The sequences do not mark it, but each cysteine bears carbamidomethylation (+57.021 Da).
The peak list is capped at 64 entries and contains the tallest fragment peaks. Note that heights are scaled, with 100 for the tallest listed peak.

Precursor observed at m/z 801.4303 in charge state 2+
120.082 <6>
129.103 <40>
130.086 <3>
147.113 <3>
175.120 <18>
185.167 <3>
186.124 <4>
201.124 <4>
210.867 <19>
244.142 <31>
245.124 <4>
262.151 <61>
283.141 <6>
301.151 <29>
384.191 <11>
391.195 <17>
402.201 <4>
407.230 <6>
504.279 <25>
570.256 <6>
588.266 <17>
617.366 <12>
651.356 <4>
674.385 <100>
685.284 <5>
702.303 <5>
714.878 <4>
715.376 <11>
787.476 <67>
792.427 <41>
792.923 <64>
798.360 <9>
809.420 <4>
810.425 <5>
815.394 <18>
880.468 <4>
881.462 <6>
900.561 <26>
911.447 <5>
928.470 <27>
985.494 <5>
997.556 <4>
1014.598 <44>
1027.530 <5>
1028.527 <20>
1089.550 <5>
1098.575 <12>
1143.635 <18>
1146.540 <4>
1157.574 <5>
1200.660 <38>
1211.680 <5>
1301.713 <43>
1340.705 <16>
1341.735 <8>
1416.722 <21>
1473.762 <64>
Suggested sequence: KGDTGENLIGLLESR (high, 99%)
PTMs: none
Elemental formula: C67H116N20O25
Precursor error: +2.5 ppm
Explained intensity: 84%
From protein: Small ribosomal subunit protein uS4 (rpsD, Q57DS5)
Position in protein: 81-95
Neutral mass: 1600.846 Da
Residues the ladder does not order: none
Ion assignments: 175.120 y(1), 186.124 b(2), 244.142 y(2)-H2O, 245.124 y(2)-NH3, 262.151 y(2), 283.141 b(3)-H2O, 301.151 b(3), 384.191 b(4)-H2O, 391.195 y(3), 402.201 b(4), 504.279 y(4), 570.256 b(6)-H2O, 588.266 b(6), 617.366 y(5), 651.356 y(12)^2, 674.385 y(6), 685.284 b(7)-NH3, 702.303 b(7), 787.476 y(7), 792.427 parent-H2O^2, 792.923 parent-NH3^2, 798.360 b(8)-NH3, 815.394 b(8), 900.561 y(8), 911.447 b(9)-NH3, 928.470 b(9), 985.494 b(10), 997.556 y(9)-NH3, 1014.598 y(9), 1098.575 b(11), 1143.635 y(10), 1200.660 y(11), 1211.680 b(12), 1301.713 y(12), 1340.705 b(13), 1416.722 y(13), 1473.762 y(14)
Another precursor seems to contribute: LSDQEFASALMYPK (2+, m/z 800.39): 147.113 y(1), 201.124 b(2), 407.230 y(3), 809.420 y(7), 880.468 y(8), 1027.530 y(9)

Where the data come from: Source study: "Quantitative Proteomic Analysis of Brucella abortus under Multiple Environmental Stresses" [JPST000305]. Sample origin: Brucella abortus. Sample conditions: strain: 104-M; material: cells. Digestion protease: trypsin. Tandem mass spectra were obtained on Q Exactive.